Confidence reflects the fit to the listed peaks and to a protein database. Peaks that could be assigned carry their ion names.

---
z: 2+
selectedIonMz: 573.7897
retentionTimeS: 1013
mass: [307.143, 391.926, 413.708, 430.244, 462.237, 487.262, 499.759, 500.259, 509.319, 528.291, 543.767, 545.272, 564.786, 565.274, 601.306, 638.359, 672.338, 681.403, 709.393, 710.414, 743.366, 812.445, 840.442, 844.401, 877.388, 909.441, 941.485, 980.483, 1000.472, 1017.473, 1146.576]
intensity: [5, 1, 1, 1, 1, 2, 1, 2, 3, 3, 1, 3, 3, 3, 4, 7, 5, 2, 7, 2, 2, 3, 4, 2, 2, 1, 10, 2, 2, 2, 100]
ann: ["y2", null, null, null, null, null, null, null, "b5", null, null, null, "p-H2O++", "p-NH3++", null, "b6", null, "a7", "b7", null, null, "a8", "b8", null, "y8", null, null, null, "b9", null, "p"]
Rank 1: RLPAAEAMC(cam)K, confident, 99%
Modifications: carbamidomethylation on C9; Chemical formula: C47H83N15O14S2; Explained intensity: 76%; Organism: Caulobacter vibrioides; Precursor neutral mass: 1145.565 Da; Residues whose order the peaks leave open: R1-L2, P3-A5
Likely co-fragmented peptide: FGPTAANGSPAR (2+, m/z 573.29): y5 at 487.262; b6 at 545.272; y6 at 601.306; y7 at 672.338

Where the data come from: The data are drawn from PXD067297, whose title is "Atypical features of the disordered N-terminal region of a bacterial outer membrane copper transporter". The sample is from Caulobacter vibrioides NA1000. The sample: strain: NA1000; medium: PYE. The proteins underwent trypsin digestion. Measured on timsTOF Pro.